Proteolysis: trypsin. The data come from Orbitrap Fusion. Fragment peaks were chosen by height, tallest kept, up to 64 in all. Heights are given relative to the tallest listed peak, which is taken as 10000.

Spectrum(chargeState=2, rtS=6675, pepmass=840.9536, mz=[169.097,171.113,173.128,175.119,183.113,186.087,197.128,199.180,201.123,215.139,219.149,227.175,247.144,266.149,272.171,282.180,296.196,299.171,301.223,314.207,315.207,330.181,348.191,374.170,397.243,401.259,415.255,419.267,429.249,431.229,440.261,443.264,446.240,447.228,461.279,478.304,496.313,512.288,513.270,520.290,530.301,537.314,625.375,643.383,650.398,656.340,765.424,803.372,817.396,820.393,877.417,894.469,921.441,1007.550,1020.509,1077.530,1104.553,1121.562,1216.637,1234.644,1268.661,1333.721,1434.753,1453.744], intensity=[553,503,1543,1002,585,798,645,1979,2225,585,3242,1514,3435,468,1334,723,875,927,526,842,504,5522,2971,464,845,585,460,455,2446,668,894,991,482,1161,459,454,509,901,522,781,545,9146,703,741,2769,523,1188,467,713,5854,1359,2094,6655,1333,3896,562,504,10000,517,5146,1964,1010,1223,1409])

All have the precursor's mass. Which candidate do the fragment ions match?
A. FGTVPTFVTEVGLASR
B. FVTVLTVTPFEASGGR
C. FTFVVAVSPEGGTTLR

FVTVLTVTPFEASGGR, option B.

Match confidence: 0.99
Assigned peaks:
- y11, 1121.562
- y9, 921.441
- y8, 820.393
- b3-H2O, 330.181
- y12, 1234.644
- y10, 1020.509
- b2, 247.144
- a2, 219.149
- b3, 348.191
- b4-H2O, 429.249
- VT internal, 201.123
- VT-CO internal, 173.128
- y14, 1434.753
- y5, 447.228
- y1, 175.119
- TVL-H2O internal, 296.196
- TVL internal, 314.207
- b6-H2O, 643.383
- LT-H2O internal, 197.128
- VT-H2O internal, 183.113
- LT internal, 215.139
- y12-H2O, 1216.637
- y8-NH3, 803.372
- PFE internal, 374.170
- TVLT internal, 415.255
Likely also present: ILGQFNLEDIPPAPR/2 at m/z 840.46, with b2 227.175, y2 272.171, y4 440.261, y5 537.314, y6 650.398, y7 765.424, y8 894.469, y9 1007.550, y11 1268.661, y13 1453.744